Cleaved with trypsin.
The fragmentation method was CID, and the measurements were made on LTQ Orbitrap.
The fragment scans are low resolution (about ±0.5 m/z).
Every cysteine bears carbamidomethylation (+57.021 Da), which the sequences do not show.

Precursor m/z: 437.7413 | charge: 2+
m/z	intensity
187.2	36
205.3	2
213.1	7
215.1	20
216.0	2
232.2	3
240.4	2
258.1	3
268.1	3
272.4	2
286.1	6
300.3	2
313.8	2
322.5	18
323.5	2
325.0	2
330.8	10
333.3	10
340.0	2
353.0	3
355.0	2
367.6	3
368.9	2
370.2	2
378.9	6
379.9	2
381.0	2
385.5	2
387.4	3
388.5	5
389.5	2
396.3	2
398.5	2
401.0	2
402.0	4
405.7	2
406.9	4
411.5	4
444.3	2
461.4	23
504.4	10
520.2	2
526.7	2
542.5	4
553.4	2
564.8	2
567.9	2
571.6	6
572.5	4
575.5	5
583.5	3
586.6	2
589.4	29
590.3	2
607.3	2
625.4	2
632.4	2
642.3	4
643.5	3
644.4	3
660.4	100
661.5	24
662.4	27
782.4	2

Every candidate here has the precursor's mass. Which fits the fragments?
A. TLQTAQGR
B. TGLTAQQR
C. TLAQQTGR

TLAQQTGR, option C. b and y ion matches: 8 for A, 4 for B and 11 for C.

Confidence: 0.99
Peak annotations: {"y2": 232.2, "y3": 333.3, "y4": 461.4, "y5": 589.4, "y6": 660.4, "y6++": 330.8, "b5": 542.5, "y4-NH3": 444.3, "y6-H2O": 642.3, "b3-H2O": 268.1, "b4-H2O": 396.3, "b6-H2O": 625.4, "a2": 187.2, "a3": 258.1, "b2 or y2-NH3": 215.1, "y5 13C": 590.3, "y6 13C": 661.5}